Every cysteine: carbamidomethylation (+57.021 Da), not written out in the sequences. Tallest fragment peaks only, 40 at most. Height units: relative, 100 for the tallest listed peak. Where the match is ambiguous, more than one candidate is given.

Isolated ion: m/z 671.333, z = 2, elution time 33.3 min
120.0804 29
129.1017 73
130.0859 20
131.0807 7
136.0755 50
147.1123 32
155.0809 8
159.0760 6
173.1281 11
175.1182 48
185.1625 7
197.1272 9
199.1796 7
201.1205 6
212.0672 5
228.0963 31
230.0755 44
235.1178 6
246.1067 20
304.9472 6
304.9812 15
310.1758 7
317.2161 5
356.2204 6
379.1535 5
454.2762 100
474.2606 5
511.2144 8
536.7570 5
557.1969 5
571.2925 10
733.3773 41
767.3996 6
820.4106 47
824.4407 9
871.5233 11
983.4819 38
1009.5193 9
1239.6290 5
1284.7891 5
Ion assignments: y1 +R = 175.1182; y7 = 733.3773; y8 +S = 820.4106; y9 +Y = 983.4819; b2 +SA = 159.0760; b3 +S = 246.1067; b3-H2O = 228.0963; a2 = 131.0807; imm Y = 136.0755
Candidate: SASLYSPSSTVSR (very high)
PTMs: none
Chemical formula: C56H92N16O22
Backbone bonds with an ion: 6 of 12
Neutral mass: 1340.651 Da
Order not fixed by the main ion series: S1-A2, P7-S12

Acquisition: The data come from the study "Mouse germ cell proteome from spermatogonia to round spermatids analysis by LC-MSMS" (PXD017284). organism=Mus musculus. Experimental condition: material: male germ cells; fraction: fraction 3. The digest was prepared with trypsin. The fragmentation method was HCD, and the measurements were made on Q Exactive HF.